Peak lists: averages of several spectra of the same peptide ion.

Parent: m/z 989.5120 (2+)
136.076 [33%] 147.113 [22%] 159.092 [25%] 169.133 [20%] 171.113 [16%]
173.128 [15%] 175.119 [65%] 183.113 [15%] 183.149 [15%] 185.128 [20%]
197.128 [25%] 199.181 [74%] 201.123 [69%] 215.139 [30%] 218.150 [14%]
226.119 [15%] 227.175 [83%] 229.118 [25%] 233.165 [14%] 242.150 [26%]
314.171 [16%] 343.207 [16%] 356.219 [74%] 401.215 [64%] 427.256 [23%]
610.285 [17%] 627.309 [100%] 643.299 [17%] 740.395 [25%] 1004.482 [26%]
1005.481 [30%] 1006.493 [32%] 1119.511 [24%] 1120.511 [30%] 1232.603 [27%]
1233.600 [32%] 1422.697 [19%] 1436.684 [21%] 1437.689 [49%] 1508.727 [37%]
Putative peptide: ILELAGFLD[+15.9949]SYIPEPER (0.90)
PTMs: oxidation on D9; Share of listed intensity explained: 48%; Order taken from the database: L4-Y11, P13-E14, P15-E16
Assignments:
136.076 [33%](immonium Y) 147.113 [22%](none) 159.092 [25%](none) 169.133 [20%](none) 171.113 [16%](none)
173.128 [15%](none) 175.119 [65%](y1) 183.113 [15%](none) 183.149 [15%](none) 185.128 [20%](internal LA)
197.128 [25%](none) 199.181 [74%](a2) 201.123 [69%](none) 215.139 [30%](none) 218.150 [14%](none)
226.119 [15%](none) 227.175 [83%](b2) 229.118 [25%](none) 233.165 [14%](none) 242.150 [26%](internal LAG)
314.171 [16%](internal ELA) 343.207 [16%](none) 356.219 [74%](b3) 401.215 [64%](y3) 427.256 [23%](internal LELA)
610.285 [17%](y5-NH3) 627.309 [100%](y5) 643.299 [17%](none) 740.395 [25%](y6) 1004.482 [26%](none)
1005.481 [30%](none) 1006.493 [32%](none) 1119.511 [24%](none) 1120.511 [30%](none) 1232.603 [27%](none)
1233.600 [32%](none) 1422.697 [19%](none) 1436.684 [21%](none) 1437.689 [49%](none) 1508.727 [37%](none)

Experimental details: Biological source: Escherichia coli. Fragmented by HCD.